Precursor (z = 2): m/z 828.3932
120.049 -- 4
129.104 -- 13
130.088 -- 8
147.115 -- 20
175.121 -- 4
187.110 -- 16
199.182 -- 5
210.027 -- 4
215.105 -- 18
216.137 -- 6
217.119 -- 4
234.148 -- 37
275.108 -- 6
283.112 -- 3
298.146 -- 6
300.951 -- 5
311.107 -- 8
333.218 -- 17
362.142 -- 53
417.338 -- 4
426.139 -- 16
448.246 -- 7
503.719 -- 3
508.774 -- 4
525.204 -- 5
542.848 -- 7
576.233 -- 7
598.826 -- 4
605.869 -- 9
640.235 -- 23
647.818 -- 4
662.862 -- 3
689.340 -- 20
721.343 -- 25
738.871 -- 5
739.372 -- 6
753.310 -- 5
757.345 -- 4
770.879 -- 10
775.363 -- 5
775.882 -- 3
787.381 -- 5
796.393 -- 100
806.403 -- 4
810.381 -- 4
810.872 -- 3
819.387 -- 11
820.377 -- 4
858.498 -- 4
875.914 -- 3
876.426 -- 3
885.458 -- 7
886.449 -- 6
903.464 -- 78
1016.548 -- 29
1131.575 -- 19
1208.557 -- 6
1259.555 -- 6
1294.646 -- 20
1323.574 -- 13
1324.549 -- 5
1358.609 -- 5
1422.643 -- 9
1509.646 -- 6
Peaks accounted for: 147.115 y1, 234.148 y2, 333.218 y3, 448.246 y4, 806.403 y7, 903.464 y8, 1016.548 y9, 508.774 y9++, 1131.575 y10, 1294.646 y11, 647.818 y11++, 721.343 y12++, 770.879 y13++, 215.105 b2, 362.142 b3, 525.204 b4, 640.235 b5, 753.310 b6, 1323.574 b11, 1422.643 b12, 129.104 y1-H2O, 130.088 y1-NH3, 216.137 y2-H2O, 217.119 y2-NH3, 885.458 y8-H2O, 886.449 y8-NH3, 689.340 y12-CH4SO++, 298.146 b3-CH4SO, 576.233 b5-CH4SO, 187.110 a2, 796.393 precursor-CH4SO++, 819.387 precursor-H2O++, 283.112 int. M(ox)Y-CO, 311.107 int. M(ox)Y, 426.139 int. M(ox)YD
Peptide: DVM(ox)YDIPSRDDVSK 0.99
Molecular formula: C69H110N18O27S | Calculated mass: 1654.7509 Da | Share of listed intensity explained: 83% | Bond coverage: 11 of 13 | Neutral mass: 1654.772 Da

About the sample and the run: The sample: material: bacterial cells; medium: meat simulation medium; time: exponential growth phase. Digestion was done with trypsin. Instrument and fragmentation method: Q Exactive HF-X, HCD.